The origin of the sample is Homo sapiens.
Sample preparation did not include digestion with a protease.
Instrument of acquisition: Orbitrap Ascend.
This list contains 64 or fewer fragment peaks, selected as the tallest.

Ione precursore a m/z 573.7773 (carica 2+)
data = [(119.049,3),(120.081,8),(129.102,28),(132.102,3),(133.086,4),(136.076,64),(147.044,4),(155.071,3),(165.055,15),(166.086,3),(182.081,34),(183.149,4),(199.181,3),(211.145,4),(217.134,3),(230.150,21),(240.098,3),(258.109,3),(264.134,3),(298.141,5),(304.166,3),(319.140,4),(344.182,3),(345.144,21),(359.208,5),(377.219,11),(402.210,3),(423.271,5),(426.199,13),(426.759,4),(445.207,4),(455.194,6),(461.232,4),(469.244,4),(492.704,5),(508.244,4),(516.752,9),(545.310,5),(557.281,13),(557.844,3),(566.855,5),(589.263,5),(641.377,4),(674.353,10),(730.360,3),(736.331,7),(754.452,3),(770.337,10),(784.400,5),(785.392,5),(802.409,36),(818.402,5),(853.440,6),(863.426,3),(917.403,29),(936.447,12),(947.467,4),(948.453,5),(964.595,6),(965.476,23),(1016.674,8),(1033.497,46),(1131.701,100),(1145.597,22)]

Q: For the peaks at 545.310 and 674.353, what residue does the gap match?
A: With a residue mass of 129.043, glutamate (E) matches the gap of 129.043.

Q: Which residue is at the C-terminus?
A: That is tyrosine (Y).

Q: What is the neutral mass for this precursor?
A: By the relation M = (m/z − 1.00728) × 2, M is 1145.540 Da.

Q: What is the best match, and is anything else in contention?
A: TKFPAEQYY (prob. 99%)

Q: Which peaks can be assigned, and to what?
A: immonium F = 120.081, immonium Y = 136.076, y1 = 182.081, b2 = 230.150, internal EQ-H2O = 240.098, internal EQ = 258.109, internal PAE = 298.141, y2 = 345.144, b3-H2O = 359.208, b3 = 377.219, internal PAEQ = 426.199, internal FPAE = 445.207, y3-H2O = 455.194, b5 = 545.310, internal PAEQY = 589.263, b6 = 674.353, y6 = 770.337, b7-H2O = 784.400, b7 = 802.409, y7 = 917.403, b8-H2O = 947.467, b8-NH3 = 948.453, b8 = 965.476